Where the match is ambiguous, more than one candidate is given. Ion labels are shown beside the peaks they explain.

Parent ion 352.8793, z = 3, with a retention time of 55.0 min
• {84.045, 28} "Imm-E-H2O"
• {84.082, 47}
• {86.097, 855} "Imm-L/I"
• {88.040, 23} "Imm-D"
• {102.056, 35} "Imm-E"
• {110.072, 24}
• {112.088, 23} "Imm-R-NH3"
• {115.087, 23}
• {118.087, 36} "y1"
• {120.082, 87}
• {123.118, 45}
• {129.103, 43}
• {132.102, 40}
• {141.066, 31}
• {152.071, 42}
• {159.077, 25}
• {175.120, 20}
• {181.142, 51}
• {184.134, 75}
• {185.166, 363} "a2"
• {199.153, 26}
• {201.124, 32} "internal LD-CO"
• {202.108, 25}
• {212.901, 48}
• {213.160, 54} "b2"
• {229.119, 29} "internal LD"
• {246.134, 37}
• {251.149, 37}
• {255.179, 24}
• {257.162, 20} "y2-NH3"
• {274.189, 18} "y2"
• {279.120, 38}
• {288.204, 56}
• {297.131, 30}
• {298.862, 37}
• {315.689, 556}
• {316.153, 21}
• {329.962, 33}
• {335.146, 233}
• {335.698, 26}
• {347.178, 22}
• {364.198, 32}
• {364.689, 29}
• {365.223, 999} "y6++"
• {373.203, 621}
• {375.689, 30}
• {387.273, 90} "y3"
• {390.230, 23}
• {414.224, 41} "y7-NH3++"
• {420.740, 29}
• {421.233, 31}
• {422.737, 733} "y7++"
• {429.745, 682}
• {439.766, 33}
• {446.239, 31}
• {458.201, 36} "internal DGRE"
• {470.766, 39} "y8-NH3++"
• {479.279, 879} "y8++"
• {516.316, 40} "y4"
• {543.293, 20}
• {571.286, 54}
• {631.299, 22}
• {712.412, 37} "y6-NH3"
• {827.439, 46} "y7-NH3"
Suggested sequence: VLDGRELRV (0.99)
Formula: C45H81N15O14
Monoisotopic mass: 1055.6087 Da
Matched intensity: 56%
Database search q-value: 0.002
Source protein: Serine/arginine-rich splicing factor 2 (SRSF2, Q01130)
Residues: 79-87
Measured neutral mass: 1055.616 Da

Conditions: Sample origin: Homo sapiens. The sample: strain: HAP1; material: cultured cells; extract: HLA class I immunopeptides (W6/32 immunoprecipitation). Data were acquired on peptides that had not been treated with a protease. Setup: Q Exactive HF, HCD.